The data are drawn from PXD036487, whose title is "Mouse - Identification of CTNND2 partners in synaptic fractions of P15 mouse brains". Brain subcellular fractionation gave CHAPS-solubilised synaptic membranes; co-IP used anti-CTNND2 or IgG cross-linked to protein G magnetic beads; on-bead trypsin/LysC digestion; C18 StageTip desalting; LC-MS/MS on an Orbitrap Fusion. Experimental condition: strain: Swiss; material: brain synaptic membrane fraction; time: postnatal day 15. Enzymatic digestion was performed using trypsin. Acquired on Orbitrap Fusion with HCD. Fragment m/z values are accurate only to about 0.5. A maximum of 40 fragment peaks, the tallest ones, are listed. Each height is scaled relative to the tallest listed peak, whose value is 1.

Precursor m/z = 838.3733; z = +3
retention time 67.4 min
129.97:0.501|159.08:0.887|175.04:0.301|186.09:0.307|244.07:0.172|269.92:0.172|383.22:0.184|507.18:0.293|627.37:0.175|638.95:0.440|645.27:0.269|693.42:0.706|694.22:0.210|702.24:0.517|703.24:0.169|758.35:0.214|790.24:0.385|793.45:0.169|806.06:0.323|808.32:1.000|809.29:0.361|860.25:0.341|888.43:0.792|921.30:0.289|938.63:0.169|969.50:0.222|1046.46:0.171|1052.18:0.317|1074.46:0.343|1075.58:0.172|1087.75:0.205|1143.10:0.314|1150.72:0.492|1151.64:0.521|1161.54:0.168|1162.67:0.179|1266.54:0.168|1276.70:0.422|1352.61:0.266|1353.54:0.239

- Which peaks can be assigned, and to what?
  175.04: y1, 507.18: y5, 693.42: y7, 808.32: y8, 921.30: y9, 1352.61: y13, 244.07: b2, 645.27: b6, 702.24: b7, 888.43: b8, 1074.46: b9, 1161.54: b10, 969.50: y18-H2O++, 627.37: b6-H2O, 1046.46: a9, 1087.75: b21-H2O++ or b21-NH3++, 159.08: imm W, 694.22: y7 isotope, 703.24: b7 isotope, 809.29: y8 isotope, 1075.58: b9 isotope, 1353.54: y13 isotope

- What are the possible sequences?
  SRSNISGWWSSDDNLDGEGGAFR (99%)